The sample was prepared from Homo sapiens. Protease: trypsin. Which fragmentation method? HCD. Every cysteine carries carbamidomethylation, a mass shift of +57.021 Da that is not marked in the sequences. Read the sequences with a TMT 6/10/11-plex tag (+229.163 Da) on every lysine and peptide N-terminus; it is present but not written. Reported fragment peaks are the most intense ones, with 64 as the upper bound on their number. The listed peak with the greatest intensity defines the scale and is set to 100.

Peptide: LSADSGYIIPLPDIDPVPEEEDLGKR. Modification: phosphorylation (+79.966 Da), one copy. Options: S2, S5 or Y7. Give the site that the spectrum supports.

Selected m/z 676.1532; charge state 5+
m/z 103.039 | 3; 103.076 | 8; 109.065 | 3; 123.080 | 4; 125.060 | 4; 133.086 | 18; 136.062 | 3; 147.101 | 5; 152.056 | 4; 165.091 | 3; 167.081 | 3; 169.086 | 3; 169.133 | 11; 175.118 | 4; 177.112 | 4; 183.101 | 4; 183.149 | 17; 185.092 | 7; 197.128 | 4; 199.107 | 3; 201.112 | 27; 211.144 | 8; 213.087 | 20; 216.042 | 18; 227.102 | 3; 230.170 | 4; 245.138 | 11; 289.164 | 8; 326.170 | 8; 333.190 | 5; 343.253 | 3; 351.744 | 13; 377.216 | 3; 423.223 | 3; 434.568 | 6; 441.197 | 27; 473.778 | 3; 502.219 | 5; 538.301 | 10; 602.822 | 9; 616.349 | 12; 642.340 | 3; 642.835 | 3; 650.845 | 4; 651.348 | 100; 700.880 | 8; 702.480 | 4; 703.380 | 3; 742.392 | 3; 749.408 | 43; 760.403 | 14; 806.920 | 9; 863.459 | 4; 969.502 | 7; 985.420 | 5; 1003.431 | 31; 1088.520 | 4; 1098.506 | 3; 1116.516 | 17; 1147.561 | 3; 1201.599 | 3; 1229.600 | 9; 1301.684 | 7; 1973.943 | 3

Evidence: b_5+ at 703.380 and b_6+ at 760.403. Fits Y7. Does not fit S5. Ion evidence (b_4+ at 616.349, b_5+ at 703.380 and b_6+ at 760.403) fits Y7, not S2. The modification resides on Y7; written in full, LSADSGY[+79.9663]IIPLPDIDPVPEEEDLGKR.

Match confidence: 99%
Peak annotations:
m/z 169.133: internal PV-CO
m/z 175.118: y_1+
m/z 183.149: internal IP-CO
m/z 185.092: internal PD-CO
m/z 197.128: internal PV
m/z 199.107: internal PE-CO
m/z 211.144: internal IP
m/z 213.087: internal PD
m/z 216.042: imm. Y(ph)
m/z 227.102: internal PE
m/z 230.170: cleaved tag
m/z 326.170: internal LPD
m/z 343.253: b_1+
m/z 351.744: y_4++
m/z 423.223: internal PLPD
m/z 434.568: y_9+++
m/z 441.197: internal PDID
m/z 473.778: y_6++
m/z 538.301: y_7++
m/z 602.822: y_8++
m/z 616.349: b_4+
m/z 642.340: y_9-H2O++
m/z 642.835: y_9-NH3++
m/z 651.348: y_9++
m/z 700.880: y_10++
m/z 702.480: y_4+
m/z 703.380: b_5+
m/z 742.392: b_6-H2O+
m/z 749.408: y_11++
m/z 760.403: b_6+
m/z 806.920: y_12++
m/z 863.459: y_13++
m/z 969.502: y_15++
m/z 985.420: b_7-H2O+
m/z 1003.431: b_7+
m/z 1088.520: a_8+
m/z 1098.506: b_8-H2O+
m/z 1116.516: b_8+
m/z 1201.599: a_9+
m/z 1229.600: b_9+
m/z 1301.684: y_9+